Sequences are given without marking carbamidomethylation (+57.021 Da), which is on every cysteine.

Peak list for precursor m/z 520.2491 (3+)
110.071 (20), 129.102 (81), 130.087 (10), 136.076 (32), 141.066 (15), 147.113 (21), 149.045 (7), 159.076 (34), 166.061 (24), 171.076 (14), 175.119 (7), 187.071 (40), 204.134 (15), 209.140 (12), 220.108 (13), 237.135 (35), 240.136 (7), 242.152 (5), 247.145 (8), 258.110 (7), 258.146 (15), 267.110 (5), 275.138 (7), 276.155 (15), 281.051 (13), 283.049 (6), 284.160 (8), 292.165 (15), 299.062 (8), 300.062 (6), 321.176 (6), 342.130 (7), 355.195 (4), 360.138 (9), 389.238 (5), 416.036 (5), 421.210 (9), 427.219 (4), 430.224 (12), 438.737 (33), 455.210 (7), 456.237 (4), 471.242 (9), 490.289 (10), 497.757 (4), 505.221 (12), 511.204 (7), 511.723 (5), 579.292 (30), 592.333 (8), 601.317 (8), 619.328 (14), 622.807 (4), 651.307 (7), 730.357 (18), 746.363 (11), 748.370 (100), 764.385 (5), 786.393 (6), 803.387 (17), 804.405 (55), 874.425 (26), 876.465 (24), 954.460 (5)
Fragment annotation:
- y1, 147.113
- y2, 204.134
- y5, 505.221
- y7, 746.363
- y8, 803.387
- y9, 874.425
- y12²⁺, 579.292
- y13²⁺, 622.807
- b2, 187.071
- b3, 258.110
- y1-H2O, 129.102
- y1-NH3, 130.087
- a2, 159.076
- GIA internal, 242.152
- P(ox)GI internal, 284.160
- P(ox)GIA internal, 355.195
Shortlist:
  GEAGSP(ox)GIAGP(ox)KGEDGK, 0.70
  another sequence or form, 0.30
Measured neutral mass: 1557.725 Da

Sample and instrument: organism=Bos taurus. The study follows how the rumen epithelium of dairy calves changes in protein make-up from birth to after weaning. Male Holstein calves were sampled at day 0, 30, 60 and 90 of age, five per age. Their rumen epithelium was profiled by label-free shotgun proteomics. Experimental condition: strain: Holstein; material: rumen epithelium. The proteins underwent trypsin digestion. Instrument and fragmentation method: Q Exactive HF, HCD.